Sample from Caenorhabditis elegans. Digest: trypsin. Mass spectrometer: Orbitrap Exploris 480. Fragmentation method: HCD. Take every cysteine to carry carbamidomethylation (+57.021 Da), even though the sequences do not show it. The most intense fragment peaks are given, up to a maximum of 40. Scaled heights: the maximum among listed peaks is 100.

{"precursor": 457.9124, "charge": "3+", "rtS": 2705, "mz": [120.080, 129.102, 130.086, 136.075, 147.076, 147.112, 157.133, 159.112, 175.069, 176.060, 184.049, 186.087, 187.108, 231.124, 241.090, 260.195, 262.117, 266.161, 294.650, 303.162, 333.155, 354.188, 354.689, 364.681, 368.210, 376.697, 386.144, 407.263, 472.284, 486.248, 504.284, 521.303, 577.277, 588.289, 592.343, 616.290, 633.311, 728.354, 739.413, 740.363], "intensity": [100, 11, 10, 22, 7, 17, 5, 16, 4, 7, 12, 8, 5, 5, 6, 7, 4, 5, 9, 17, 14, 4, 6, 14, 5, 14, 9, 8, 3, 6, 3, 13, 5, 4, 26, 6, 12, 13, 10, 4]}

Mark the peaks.
120.080 immonium F; 129.102 y1-H2O; 130.086 y1-NH3; 136.075 immonium Y; 147.112 y1; 186.087 internal AN; 260.195 y2; 262.117 internal NF; 266.161 b2; 333.155 internal FAN; 407.263 y3; 486.248 b4; 504.284 y4-NH3; 521.303 y4; 592.343 y5; 616.290 b5-NH3; 633.311 b5; 739.413 y6

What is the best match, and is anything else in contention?
KHYGFFANFLK
Match confidence: 0.99

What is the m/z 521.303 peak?
The annotation at m/z 521.303 is y4, which stands for the last 4 residues (NFLK), charge 1+.